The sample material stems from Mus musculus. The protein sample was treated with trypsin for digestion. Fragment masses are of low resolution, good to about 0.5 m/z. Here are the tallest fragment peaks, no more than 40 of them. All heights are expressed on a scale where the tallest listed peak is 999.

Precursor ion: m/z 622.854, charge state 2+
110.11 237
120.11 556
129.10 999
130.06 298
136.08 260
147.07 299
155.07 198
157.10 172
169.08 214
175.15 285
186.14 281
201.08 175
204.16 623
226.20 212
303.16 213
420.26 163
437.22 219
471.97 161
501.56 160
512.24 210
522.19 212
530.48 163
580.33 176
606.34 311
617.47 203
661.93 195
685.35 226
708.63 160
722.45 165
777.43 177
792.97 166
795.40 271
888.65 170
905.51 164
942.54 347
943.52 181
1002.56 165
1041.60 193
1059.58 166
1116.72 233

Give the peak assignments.
y(1) +K at 147.07; y(2) +G at 204.16; y(3) +V at 303.16; y(9) at 905.51; y(10) +P at 1002.56; y(11) +G at 1059.58; y(11)++ at 530.48; y(12) +G at 1116.72; b(2) +KG at 186.14; b(9) at 795.40; b(10) +F at 942.54; b(10)++ at 471.97; b(11) +V at 1041.60; y(1)-H2O at 129.10; b(2)-NH3 at 169.08; b(3)-NH3 at 226.20; b(9)-H2O at 777.43; imm. F at 120.11; b(10) isotope at 943.52

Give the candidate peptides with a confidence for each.
KGGPGPTLSFVGK
How sure: very high, 99%

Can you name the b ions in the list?
b2, b9, b10 and b11.

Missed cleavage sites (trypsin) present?
Yes, 1: after K1.

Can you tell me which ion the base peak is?
m/z 129.10 corresponds to y(1)-H2O, i.e. the last residue (K), charge 1+ after loss of water.